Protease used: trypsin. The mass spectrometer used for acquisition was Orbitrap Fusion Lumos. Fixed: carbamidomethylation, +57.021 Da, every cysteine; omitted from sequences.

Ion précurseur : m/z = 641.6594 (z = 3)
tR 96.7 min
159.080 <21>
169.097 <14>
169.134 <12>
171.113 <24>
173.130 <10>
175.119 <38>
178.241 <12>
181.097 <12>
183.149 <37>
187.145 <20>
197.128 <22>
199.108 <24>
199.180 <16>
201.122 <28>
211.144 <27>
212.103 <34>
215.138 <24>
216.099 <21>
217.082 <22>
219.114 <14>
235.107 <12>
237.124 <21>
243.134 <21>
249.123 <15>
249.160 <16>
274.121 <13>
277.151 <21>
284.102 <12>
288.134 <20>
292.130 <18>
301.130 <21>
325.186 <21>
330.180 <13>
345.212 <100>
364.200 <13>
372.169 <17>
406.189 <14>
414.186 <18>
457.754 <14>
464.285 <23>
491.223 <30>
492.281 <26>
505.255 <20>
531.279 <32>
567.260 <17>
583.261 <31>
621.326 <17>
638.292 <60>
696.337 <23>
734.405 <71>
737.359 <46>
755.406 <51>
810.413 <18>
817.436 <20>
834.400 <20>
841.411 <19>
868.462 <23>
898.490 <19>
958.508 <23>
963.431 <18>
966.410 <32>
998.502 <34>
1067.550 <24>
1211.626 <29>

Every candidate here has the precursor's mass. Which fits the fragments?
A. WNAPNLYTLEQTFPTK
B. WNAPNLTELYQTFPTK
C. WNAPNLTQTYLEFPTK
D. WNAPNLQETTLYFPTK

Option C: WNAPNLTQTYLEFPTK. In terms of matched b and y ions, the counts are 6 for A, 6 for B, 9 for C and 6 for D.

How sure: 99%
Identified fragments: {"y3+": 345.21, "y6+": 734.41, "y8+": 998.50, "b5+": 583.26, "y4+": 492.28, "b6+": 696.34, "b2+": 301.13, "int. PNL": 325.19, "y5+": 621.33, "b3+": 372.17, "b2-NH3+": 284.10}